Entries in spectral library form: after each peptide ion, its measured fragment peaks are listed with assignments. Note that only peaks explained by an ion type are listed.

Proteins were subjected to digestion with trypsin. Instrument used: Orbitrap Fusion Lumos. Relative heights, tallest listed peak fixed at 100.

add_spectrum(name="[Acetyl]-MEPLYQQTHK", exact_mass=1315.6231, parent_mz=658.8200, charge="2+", mz_values=[102.055,104.053,110.071,129.102,136.075,146.063,147.112,174.058,183.149,211.144,239.113,266.161,284.170,292.127,303.100,374.205,385.222,400.153,502.266,513.282,623.326,624.310,641.335,786.382,804.398,917.484,996.522,1014.534,1125.565], intensity_values=[18,7,5,6,8,15,6,16,22,13,4,4,8,3,10,3,8,7,4,8,5,10,15,8,54,26,13,100,18], annotation=["imm. E","imm. M","imm. H","y1-H2O+","imm. Y","a1+","y1+","b1+","int. PL-CO","int. PL","int. TH","y2-H2O+","y2+","int. YQ","b2+","int. PLY","y3+","b3+","int. PLYQ","y4+","y5-H2O+","y5-NH3+","y5+","y6-H2O+","y6+","y7+","y8-H2O+","y8+","y9-H2O+"])
Probability correct: 0.99

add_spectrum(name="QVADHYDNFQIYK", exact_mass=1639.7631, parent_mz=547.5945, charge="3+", mz_values=[101.071,110.071,120.081,129.102,130.086,136.076,147.113,200.139,310.175,324.129,396.187,423.259,551.323,600.759,811.336,812.317,925.377,926.365,927.443,1072.445,1073.433,1090.514,1201.499,1227.582,1413.638], intensity_values=[21,33,65,51,35,100,69,38,87,23,29,34,22,23,28,25,44,42,34,43,20,21,34,33,48], annotation=["a1+","imm. H","imm. F","y1-H2O+","y1-NH3+","imm. Y","y1+","a2+","y2+","int. ADH","b4-H2O+","y3+","y4+","b10-H2O++","b7-H2O+","b7-NH3+","b8-H2O+","b8-NH3+","y7+","b9-H2O+","b9-NH3+","y8+","b10-NH3+","y9+","y11+"])
Probability correct: 0.99